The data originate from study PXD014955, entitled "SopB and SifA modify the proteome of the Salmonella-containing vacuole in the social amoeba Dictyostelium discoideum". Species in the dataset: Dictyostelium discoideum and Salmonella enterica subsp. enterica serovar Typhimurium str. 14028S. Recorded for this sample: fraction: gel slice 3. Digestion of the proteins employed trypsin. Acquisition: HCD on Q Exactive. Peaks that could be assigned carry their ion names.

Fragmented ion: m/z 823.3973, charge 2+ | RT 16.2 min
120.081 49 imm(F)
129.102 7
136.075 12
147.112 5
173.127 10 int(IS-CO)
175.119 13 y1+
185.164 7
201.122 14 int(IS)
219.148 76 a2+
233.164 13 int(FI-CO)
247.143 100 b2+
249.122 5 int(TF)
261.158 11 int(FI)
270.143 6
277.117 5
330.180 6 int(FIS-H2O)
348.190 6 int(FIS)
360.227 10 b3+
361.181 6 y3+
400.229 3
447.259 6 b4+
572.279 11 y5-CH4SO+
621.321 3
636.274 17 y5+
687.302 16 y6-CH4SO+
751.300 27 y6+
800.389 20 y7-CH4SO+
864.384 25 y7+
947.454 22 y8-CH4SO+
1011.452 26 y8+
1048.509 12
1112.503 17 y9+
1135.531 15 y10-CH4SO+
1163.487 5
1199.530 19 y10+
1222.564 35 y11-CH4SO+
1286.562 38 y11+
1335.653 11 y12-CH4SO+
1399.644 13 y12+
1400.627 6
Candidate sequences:
#1 VFISSTFLDM(+15.99)QGER, probability 0.99
Molecular formula: C72H112N18O24S | Monoisotopic mass: 1644.7818 Da | Backbone bonds with an ion: 10 of 13 | Residues whose order the peaks leave open: V1-F2, M10-Q11, G12-E13